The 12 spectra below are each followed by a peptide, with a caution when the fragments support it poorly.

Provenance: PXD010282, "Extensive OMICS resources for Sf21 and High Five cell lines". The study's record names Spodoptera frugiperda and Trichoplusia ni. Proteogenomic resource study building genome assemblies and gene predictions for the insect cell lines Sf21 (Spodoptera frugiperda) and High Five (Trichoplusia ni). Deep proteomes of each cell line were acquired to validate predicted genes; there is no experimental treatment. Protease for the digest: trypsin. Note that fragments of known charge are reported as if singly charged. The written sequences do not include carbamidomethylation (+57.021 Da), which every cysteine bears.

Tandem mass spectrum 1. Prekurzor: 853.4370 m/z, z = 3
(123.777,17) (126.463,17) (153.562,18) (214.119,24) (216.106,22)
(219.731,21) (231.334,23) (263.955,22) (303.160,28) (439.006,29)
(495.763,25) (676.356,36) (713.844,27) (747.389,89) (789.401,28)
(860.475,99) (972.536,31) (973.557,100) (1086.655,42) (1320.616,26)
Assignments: y6 676.356, y7 747.389, y8 860.475, y9 973.557, b3 214.119
Likeliest peptide: GGVVTAGNSSGVN(+0.98)DGAGAIILATEEAVK - long shot; alternatively GGVVTAGN(+0.98)SSGVNDGAGAIILATEEAVK - long shot

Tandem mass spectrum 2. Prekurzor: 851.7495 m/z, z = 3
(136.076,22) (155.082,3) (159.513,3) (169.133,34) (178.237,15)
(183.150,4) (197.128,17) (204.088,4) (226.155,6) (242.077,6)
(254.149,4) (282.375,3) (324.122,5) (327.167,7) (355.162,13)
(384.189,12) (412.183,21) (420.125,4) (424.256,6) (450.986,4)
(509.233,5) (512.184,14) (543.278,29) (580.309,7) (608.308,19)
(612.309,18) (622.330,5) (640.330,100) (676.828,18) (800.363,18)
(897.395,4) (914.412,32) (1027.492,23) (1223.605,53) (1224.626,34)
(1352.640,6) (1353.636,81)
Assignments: y5 543.278, y6 640.330, y7 800.363, y8 914.412, y9 1027.492, y11 1223.605, y11++ 612.309, b3 242.077, b4 355.162, b5 412.183, b6 509.233, b7 608.308, y6-H2O 622.330, a4 327.167, a5 384.189, a7 580.309, int. GP 155.082, int. PV-CO 169.133, int. PV 197.128, int. GPV 254.149, int. PVIN 424.256, imm Y 136.076
Likeliest peptide: SN(-17.03)GLGPVLSGNTSYPVINCPPPSDK - toss-up

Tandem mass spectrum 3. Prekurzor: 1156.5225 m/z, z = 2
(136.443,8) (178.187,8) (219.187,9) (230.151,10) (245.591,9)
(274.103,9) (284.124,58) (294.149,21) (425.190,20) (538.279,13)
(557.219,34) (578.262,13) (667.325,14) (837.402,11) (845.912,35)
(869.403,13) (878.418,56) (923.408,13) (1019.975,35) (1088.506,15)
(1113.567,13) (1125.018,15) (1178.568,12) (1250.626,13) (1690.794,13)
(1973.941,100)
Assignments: y2 294.149, y3 425.190, y4 538.279, y5 667.325, b3 274.103, b6 557.219, y2-CH4SO 230.151, y10-CH4SO 1113.567, y11-CH4SO 1250.626, y15-NH3++ 869.403, y18-CH4SO 1973.941, int. DPA 284.124
Likeliest peptide: TGDPADPNTQHGPQIDELMM(+15.99)K with an M+1 precursor - toss-up; alternatively TGDPADPN(+0.98)TQHGPQIDELMM(+15.99)K - long shot; alternatively TGDPADPNTQ(+0.98)HGPQIDELMM(+15.99)K - long shot; alternatively TGDPADPNTQHGPQ(+0.98)IDELMM(+15.99)K - long shot
Protein's organism: Trichoplusia ni

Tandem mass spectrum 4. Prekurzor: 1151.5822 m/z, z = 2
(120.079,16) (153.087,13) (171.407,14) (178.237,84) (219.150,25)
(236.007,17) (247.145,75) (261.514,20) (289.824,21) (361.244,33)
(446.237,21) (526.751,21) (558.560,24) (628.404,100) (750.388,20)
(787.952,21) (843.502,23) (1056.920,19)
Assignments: y3 361.244, y6 628.404, y8 843.502, b2 247.145, a2 219.150, int. FVQA 446.237, imm F 120.079
Likeliest peptide: VFVQAGQQNADNWSQPAVITK with an M+1 precursor - toss-up

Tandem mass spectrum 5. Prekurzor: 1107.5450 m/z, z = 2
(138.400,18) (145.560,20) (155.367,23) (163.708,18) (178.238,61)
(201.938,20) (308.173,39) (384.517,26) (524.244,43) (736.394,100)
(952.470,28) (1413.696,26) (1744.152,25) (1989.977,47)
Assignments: y6 736.394, y12 1413.696, b3 308.173, b5 524.244
Likeliest peptide: VAHSELYADYLTNPYSEIK with an M+1 precursor - toss-up

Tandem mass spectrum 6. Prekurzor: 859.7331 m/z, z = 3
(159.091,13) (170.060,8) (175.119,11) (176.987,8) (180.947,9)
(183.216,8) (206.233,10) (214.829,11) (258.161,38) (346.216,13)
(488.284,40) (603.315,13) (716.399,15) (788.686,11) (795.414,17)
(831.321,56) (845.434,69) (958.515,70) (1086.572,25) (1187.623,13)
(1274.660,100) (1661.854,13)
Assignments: y1 175.119, y4 488.284, y5 603.315, y6 716.399, y7 845.434, y8 958.515, y9 1086.572, y10 1187.623, y11 1274.660, b7 831.321, a2 258.161, imm W 159.091
Likeliest peptide: WVDEEGDPCTISTQLELDEALR with an M+1 precursor - very likely
Molecular formula: C109H170N28O42S | Monoisotopic mass: 2575.1748 Da | Intensity explained: 81% | Bonds covered: 10 of 21

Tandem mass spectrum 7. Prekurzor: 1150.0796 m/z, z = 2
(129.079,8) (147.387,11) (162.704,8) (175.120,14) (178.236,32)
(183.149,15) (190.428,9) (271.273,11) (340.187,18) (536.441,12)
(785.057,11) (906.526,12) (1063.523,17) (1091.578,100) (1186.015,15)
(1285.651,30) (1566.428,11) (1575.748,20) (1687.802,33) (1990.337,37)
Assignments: y1 175.120, y9 1091.578, y11 1285.651, y14 1687.802, y18++ 1063.523, int. PIE 340.187
Likeliest peptide: ATPIEVLCEGHPEELATYLR with an M+1 precursor - very likely
Molecular formula: C101H160N26O33S | Monoisotopic mass: 2297.1362 Da | Intensity explained: 50% | Bonds covered: 5 of 19

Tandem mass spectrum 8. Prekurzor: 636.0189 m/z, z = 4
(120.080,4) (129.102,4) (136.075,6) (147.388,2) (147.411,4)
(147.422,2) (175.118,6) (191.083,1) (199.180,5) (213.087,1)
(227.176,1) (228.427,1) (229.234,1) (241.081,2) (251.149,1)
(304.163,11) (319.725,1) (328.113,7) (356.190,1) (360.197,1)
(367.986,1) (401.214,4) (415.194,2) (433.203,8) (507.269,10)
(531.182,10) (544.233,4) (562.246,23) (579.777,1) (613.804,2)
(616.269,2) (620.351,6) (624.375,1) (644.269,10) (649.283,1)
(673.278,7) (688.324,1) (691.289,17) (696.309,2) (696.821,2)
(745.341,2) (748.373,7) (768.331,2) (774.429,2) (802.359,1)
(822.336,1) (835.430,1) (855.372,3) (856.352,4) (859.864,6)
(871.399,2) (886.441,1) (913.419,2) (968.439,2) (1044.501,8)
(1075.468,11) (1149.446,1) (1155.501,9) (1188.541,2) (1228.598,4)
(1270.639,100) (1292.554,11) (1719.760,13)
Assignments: y1 175.118, y2 304.163, y3 433.203, y4 562.246, y5 691.289, y6 822.336, y9 1149.446, b4 531.182, b5 644.269, b7 856.352, b10 1155.501, b11 1292.554, b12++ 696.309, b14++ 802.359, b15++ 859.864, y3-H2O 415.194, y4-H2O 544.233, y5-H2O 673.278, a5 616.269, int. PDD 328.113, imm Y 136.075
Likeliest peptide: DDYHLPDGELHVPDDMEEEER with an M+1 precursor - near certain
Molecular formula: C106H154N28O43S | Monoisotopic mass: 2539.0445 Da | Intensity explained: 39% | Bonds covered: 13 of 20

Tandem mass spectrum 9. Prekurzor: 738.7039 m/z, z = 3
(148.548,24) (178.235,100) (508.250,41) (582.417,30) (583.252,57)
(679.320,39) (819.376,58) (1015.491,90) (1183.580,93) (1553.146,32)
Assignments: y7 819.376, y9 1015.491, y9++ 508.250, y11 1183.580
Likeliest peptide: KSVPTTSNNTPAPVAVEEDEK with an M+1 precursor - toss-up

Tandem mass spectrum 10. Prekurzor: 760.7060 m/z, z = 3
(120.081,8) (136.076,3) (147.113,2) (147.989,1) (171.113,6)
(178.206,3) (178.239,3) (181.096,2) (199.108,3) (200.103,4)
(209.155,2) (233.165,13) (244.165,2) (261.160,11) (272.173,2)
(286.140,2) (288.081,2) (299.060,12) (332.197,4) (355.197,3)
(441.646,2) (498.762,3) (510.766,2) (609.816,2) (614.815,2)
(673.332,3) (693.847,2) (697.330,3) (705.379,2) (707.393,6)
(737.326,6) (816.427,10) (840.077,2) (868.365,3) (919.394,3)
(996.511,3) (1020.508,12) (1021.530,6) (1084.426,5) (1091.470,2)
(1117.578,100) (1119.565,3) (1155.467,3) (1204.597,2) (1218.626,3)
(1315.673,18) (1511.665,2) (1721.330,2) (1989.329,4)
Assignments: y2 272.173, y6 707.393, y9++ 510.766, y10 1117.578, y11 1218.626, y11++ 609.816, y12 1315.673, b2 261.160, b3 332.197, a2 233.165, int. PT-CO 171.113, int. PT-H2O 181.096, int. PT 199.108, int. AQ 200.103, int. N(+0.98)GD 288.081, imm F 120.081
Likeliest peptide: FLAQFN(+0.98)GDAPTPPSEHNLAPR - very likely
Molecular formula: C102H150N28O32 | Monoisotopic mass: 2279.0971 Da | Intensity explained: 61% | Bonds covered: 8 of 20 | Protein's organism: Trichoplusia ni

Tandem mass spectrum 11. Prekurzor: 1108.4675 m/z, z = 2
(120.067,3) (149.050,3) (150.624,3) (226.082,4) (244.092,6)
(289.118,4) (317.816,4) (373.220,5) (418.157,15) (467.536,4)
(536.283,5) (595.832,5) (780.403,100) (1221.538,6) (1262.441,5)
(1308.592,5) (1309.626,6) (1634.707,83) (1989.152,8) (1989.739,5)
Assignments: y3 373.220, y4 536.283, y6 780.403, y10 1308.592, y13 1634.707, b3 289.118, b4 418.157, int. NE-H2O 226.082, int. NE 244.092
Likeliest peptide: SSNEYPNDSYYDPFYTPR with an M+1 precursor - very likely
Molecular formula: C100H131N23O35 | Monoisotopic mass: 2213.9178 Da | Intensity explained: 82% | Bonds covered: 7 of 17 | Protein's organism: Trichoplusia ni

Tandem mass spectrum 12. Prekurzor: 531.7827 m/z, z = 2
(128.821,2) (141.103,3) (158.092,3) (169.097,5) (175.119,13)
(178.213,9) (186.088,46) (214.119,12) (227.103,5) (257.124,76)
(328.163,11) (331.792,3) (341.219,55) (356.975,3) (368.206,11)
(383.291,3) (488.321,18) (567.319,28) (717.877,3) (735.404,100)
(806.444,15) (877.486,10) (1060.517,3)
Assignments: y3 341.219, y5 567.319, y7 735.404, y7++ 368.206, y8 806.444, y9 877.486, b2 186.088, b3 257.124, b4 328.163, a2 158.092, int. AP-CO 141.103, int. AP 169.097, int. AAA 214.119, int. PE 227.103
Likeliest peptide: (+43.01)-AAAAPAPEPPK - very likely
Molecular formula: C47H75N13O15 | Monoisotopic mass: 1061.5506 Da | Intensity explained: 87% | Bonds covered: 5 of 10